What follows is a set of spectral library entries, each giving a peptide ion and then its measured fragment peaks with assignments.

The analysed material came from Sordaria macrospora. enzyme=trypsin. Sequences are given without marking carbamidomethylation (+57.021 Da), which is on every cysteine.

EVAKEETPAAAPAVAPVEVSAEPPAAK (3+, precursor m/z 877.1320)
197.129   8 "int. PV", 201.124   4 "a2",
207.113   8, 218.150   7 "y2",
229.118   5 "b2", 235.108   6,
240.135   11 "int. PAA", 240.170   5,
244.166   12, 268.166   25 "int. PAV",
311.171   6 "int. PAAA", 311.208   7,
326.171   14 "int. PVE", 337.187   5 "int. PPAA",
339.202   18 "int. APAV", 342.130   6,
355.197   8, 386.239   6 "y4",
425.241   9 "int. PVEV", 462.218   4,
465.284   7, 483.292   90 "y5",
513.760   4 "b10^2+", 514.261   6,
527.210   6, 549.780   5,
575.305   9, 590.245   4,
612.338   6 "y6", 626.279   15,
674.372   4 "y14-NH3^2+", 683.374   8 "y7",
684.367   4, 712.347   7,
731.395   23, 769.366   4 "b7-H2O",
770.405   28 "y8", 787.379   7 "b7",
798.397   10, 844.482   11,
869.442   84, 955.466   6 "b9",
959.508   14, 998.515   20 "y10",
1009.496   4 "b10-NH3", 1016.506   13,
1026.505   14 "b10", 1030.550   9,
1079.538   16 "b11-H2O", 1097.552   71 "b11",
1117.544   4, 1145.564   7,
1194.634   100 "y12", 1232.597   25,
1265.658   9 "b13", 1265.681   15 "y13",
1266.675   23 "y13 13C", 1319.618   6,
1364.704   5 "b14", 1365.727   12,
1435.723   6 "b15", 1436.753   11,
1532.825   7, 1533.828   12
Est. probability: 0.99

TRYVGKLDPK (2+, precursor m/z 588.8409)
84.044   2, 84.081   11 "imm K-NH3",
86.097   2 "imm L/I", 101.108   2 "imm K",
102.055   1, 110.072   4,
126.445   1, 129.102   23 "y1-H2O",
130.086   3 "y1-NH3", 136.076   16 "imm Y",
147.113   11 "y1", 175.119   3,
197.086   1, 209.129   1,
226.155   17 "y2-H2O", 227.139   1 "y2-NH3",
232.139   2, 239.150   1,
241.129   3 "b2-NH3", 244.165   86 "y2",
249.133   1, 258.158   1 "b2",
275.653   2, 299.139   1,
400.738   1 "b7-H2O^2+", 404.191   2 "b3-NH3",
426.220   6, 431.205   1,
467.263   5 "b8^2+", 468.236   1,
497.257   12, 520.281   2 "b4",
524.794   2, 579.839   6 "prec-H2O^2+",
586.326   1, 594.335   1,
660.321   12, 705.401   5 "b6",
737.388   1, 765.310   1,
818.488   3 "b7", 823.376   7,
835.506   1, 861.525   5,
878.426   2, 889.487   3,
894.418   4, 915.495   1 "b8-H2O",
916.482   5 "b8-NH3", 933.517   100 "b8",
934.506   2, 942.430   1
Est. probability: 0.99

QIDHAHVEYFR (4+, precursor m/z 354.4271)
102.055   27 "imm E", 110.072   80 "imm H",
112.087   5 "imm R-NH3", 116.071   9,
119.049   8, 120.081   59 "imm F",
129.066   16, 129.102   23,
130.086   4, 136.075   100 "imm Y",
147.113   4, 158.092   14 "y1-NH3",
169.133   6, 175.119   84 "y1",
181.108   12 "int. HA-CO", 190.097   11,
197.128   57, 201.124   10 "int. ID-CO",
209.102   20 "int. HA", 225.098   8 "int. DH-CO",
225.122   5 "b2-NH3", 229.118   10 "int. ID",
232.141   19, 247.107   4,
253.093   16 "int. DH", 272.171   5,
305.160   21 "y2-NH3", 322.187   98 "y2",
324.129   16 "int. DHA", 328.666   14,
329.194   15, 342.663   12 "b6-H2O^2+",
343.156   18 "b6-NH3^2+", 346.161   4 "int. HAH",
372.883   9, 378.694   5,
385.253   4, 433.194   11,
449.213   14, 457.213   11 "b8-NH3^2+",
461.182   6, 468.224   5 "y3-NH3",
476.223   4 "b4-H2O", 477.210   27 "b4-NH3",
485.251   91 "y3", 520.252   8,
547.262   15 "b9^2+", 548.247   34 "b5-NH3",
584.255   5, 587.277   6 "y9^2+",
596.281   46 "y4-H2O", 597.269   5 "y4-NH3",
602.263   12, 614.292   85 "y4",
657.310   77, 685.305   73 "b6-NH3",
695.359   4 "y5-H2O", 697.338   3,
713.363   42 "y5", 715.346   5,
784.364   4 "b7-NH3", 850.419   16 "y6",
913.411   5 "b8-NH3", 921.449   10 "y7"
Est. probability: 0.99

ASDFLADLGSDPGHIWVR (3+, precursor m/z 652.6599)
141.066   4 "b2-H2O", 157.134   2,
159.076   4 "b2", 169.098   2,
171.113   2 "int. LG", 175.119   8 "y1",
183.149   2, 187.144   4,
201.123   10 "int. DL-CO", 210.112   3,
215.138   2, 229.119   15 "int. DL",
233.165   4 "int. FL-CO", 235.108   9 "int. DF-CO",
243.134   4, 256.093   14 "b3-H2O",
261.160   3 "int. FL", 263.103   5 "int. DF",
274.103   15 "b3", 274.187   3 "y2",
292.140   3 "int. PGH", 300.156   9 "int. LAD",
301.070   2, 301.794   4,
317.173   2, 342.204   5,
350.135   3 "int. SDF", 358.162   2,
373.173   2 "int. DLGS", 393.177   8 "a4",
417.751   2, 421.171   5 "b4",
433.247   3, 460.268   15 "y3",
534.263   2 "b5", 541.220   2,
562.281   4 "y10^2+", 562.784   7,
573.349   8 "y4", 619.325   6,
623.350   7, 676.327   2,
676.842   5, 710.408   7 "y5",
711.860   3 "y13^2+", 712.363   7,
767.441   7 "y6", 768.416   3,
768.899   2, 833.488   25,
834.491   46, 835.479   2,
864.485   100 "y7", 962.532   2,
963.529   10, 979.499   2 "y8",
1066.539   3 "y9", 1076.595   6,
1123.559   21 "y10", 1191.634   5,
1236.629   3 "y11", 1351.687   2 "y12",
1352.664   2, 1991.032   2
Est. probability: 0.99

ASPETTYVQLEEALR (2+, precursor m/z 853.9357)
120.079   7, 129.102   4,
136.076   10 "imm Y", 159.076   4 "b2",
175.119   16 "y1", 185.092   5 "int. SP",
199.108   31 "int. PE-CO", 227.102   65 "int. PE",
238.118   4 "b3-H2O", 244.128   4,
261.154   4, 272.171   5,
284.124   3, 288.203   5 "y2",
310.139   29 "int. PET-H2O", 314.133   5 "int. SPE",
328.150   34 "int. PET", 359.241   13 "y3",
367.160   5 "b4-H2O", 385.171   8 "b4",
393.177   8, 397.173   4,
411.185   17, 429.196   11 "int. PETT",
468.206   4 "b5-H2O", 482.223   7,
486.219   3 "b5", 488.282   21 "y4",
551.242   7, 556.239   4,
564.264   11, 569.251   7 "b6-H2O",
574.249   13, 587.269   3 "b6",
592.261   10 "int. PETTY", 617.327   28 "y5",
673.319   3, 691.328   6 "int. PETTYV",
730.411   34 "y6", 732.309   5,
733.326   3, 744.378   3,
757.390   15, 766.393   38,
766.881   4, 774.888   7,
775.401   51, 840.449   13 "y7-H2O",
842.440   7, 858.468   79 "y7",
957.536   100 "y8", 1120.606   44 "y9",
1121.600   84, 1200.403   4,
1221.646   43 "y10", 1222.649   54 "y10 13C",
1287.658   7, 1305.672   5 "y11-NH3",
1322.707   26 "y11", 1323.697   94,
1434.713   4 "y12-NH3", 1451.720   6,
1452.745   26, 1549.789   13
Est. probability: 0.99

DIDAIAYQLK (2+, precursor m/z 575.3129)
84.045   2 "imm Q-NH3", 84.081   5 "imm K-NH3",
86.097   35 "imm L/I", 88.040   1 "a1",
101.071   5 "imm Q", 120.081   5,
126.437   1, 129.102   7 "y1-H2O",
130.086   2 "y1-NH3", 136.076   4 "imm Y",
141.102   3, 147.113   5 "y1",
156.102   4, 157.134   2 "int. AI-CO",
159.077   1 "int. DA-CO", 159.091   2,
183.113   3, 185.128   3 "int. AI",
187.071   3 "int. DA", 197.165   3,
199.181   6, 201.123   100 "a2",
207.112   1 "int. AY-CO", 226.154   3,
227.175   1, 229.118   24 "b2",
235.107   3 "int. AY", 244.165   12,
260.197   7 "y2", 266.147   2,
292.129   6 "int. YQ", 300.155   8 "int. IDA",
301.837   2, 302.098   3,
326.135   1 "b3-H2O", 328.149   4,
344.145   28 "b3", 363.166   8 "int. AYQ",
370.243   4 "y3-H2O", 371.185   5,
371.231   3 "y3-NH3", 374.252   3,
388.254   6 "y3", 405.213   2 "int. YQL",
415.181   12 "b4", 421.171   1,
476.244   4, 489.226   1,
528.263   1 "b5", 534.257   4,
551.319   15 "y4", 622.354   35 "y5",
662.316   1, 690.398   1,
735.441   21 "y6", 765.342   1,
792.347   2, 804.409   2,
806.479   11 "y7", 877.437   3,
878.441   11, 905.430   2,
906.437   14, 921.503   33 "y8"
Est. probability: 0.99